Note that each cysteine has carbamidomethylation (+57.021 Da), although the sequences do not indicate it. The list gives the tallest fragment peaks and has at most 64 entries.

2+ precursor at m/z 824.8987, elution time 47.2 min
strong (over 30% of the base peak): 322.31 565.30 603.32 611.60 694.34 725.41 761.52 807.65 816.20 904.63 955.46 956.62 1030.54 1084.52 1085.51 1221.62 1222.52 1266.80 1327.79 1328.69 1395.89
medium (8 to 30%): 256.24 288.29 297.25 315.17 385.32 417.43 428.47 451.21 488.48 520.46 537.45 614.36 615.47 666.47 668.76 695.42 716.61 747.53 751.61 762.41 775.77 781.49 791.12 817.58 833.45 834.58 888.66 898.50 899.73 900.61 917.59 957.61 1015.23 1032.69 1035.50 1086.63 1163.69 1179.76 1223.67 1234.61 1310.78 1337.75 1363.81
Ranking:
1) VTNLHEGHFYEFR (prob. 99%)
Modified residues: none
Chemical formula: C76H105N21O21
Calculated mass: 1647.7794 Da
Precursor error: +2.1 ppm
Intensity explained: 52%
Bonds covered: 10 of 12
Protein match: Myomesin-3 (Myom3, A2ABU4)
Position in protein: 763-775
Organism: Mus musculus
Order taken from the database: T2-N3, F12-R13
Matched peaks: y7 = 955.46 | y2 = 322.31 | b6 = 694.34 | y7 isotope = 956.62 | y9 = 1221.62 | y8 = 1084.52 | precursor-H2O 2+ = 816.20 | y9 isotope = 1222.52 | y5 = 761.52 | y9 2+ = 611.60 | b11 = 1327.79 | b11 isotope = 1328.69 | b5 = 565.30 | y6 = 898.50 | a5 = 537.45 | b6 isotope = 695.42 | b7 = 751.61 | b8 = 888.66 | y5 isotope = 762.41 | b3 = 315.17 | y12 2+ = 775.77 | y4 = 614.36 | y3 = 451.21 | b9 = 1035.50 | b11-NH3 = 1310.78 | b4 = 428.47 | b3-H2O = 297.25 | a6 = 666.47

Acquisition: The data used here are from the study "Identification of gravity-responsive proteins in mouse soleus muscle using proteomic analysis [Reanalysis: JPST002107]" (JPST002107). The specimen is from Mus musculus. Digestion protease: trypsin. For these measurements the instrument was LTQ Orbitrap Elite and fragmentation was done by CID. Expect fragment mass errors of up to 0.5 m/z.